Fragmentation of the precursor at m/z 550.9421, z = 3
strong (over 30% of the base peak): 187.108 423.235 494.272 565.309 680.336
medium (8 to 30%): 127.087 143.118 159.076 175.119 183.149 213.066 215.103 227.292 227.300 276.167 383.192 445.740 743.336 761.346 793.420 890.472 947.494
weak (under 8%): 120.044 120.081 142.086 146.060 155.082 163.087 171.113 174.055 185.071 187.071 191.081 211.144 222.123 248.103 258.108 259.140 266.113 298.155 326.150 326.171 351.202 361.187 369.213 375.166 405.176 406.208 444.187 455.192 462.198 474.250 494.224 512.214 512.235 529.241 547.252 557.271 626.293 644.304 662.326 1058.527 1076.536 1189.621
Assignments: 680.34 y6, 187.11 a2, 565.31 y5, 494.27 y4, 423.24 y3, 215.10 b2, 947.49 y9, 793.42 y7, 183.15 internal PI-CO, 890.47 y8, 143.12 internal GI-CO, 175.12 y1, 445.74 y8^2+, 761.35 b7, 743.34 b7-H2O, 127.09 internal GP-CO, 159.08 internal EG-CO, 383.19 internal GPID, 276.17 y2, 326.17 internal PID, 1076.54 y10, 187.07 internal EG, 462.20 b4, 1189.62 y11, 155.08 internal GP, 120.08 imm(F), 171.11 internal GI, 557.27 b5-H2O, 361.19 internal W(kyn)GI, 405.18 b3, 406.21 y3-NH3, 259.14 y2-NH3, 662.33 y6-H2O, 248.10 internal W(kyn)G, 258.11 internal DAA, 1058.53 y10-H2O, 444.19 b4-H2O, 211.14 internal PI, 474.25 y9^2+
Interpretation: DVW(kyn)GIEGPIDAAFTR
Estimated confidence: 0.90
Other contenders: n/a
Mods: oxidation to kynurenine on W3 | Calculated monoisotopic mass: 1649.8049 Da | Precursor mass error: -0.3 ppm | Share of listed intensity explained: 82% | Backbone bonds with an ion: 13 of 14 | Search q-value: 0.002 | Species: Homo sapiens | Measured neutral mass: 1649.804 Da | Order not shown by the fragments: D1-V2

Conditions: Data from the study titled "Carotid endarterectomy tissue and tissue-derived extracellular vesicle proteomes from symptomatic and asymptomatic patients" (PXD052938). Origin (species): Homo sapiens. Digest: trypsin. Peptides were fragmented with HCD and the spectra were recorded on Orbitrap Exploris 480.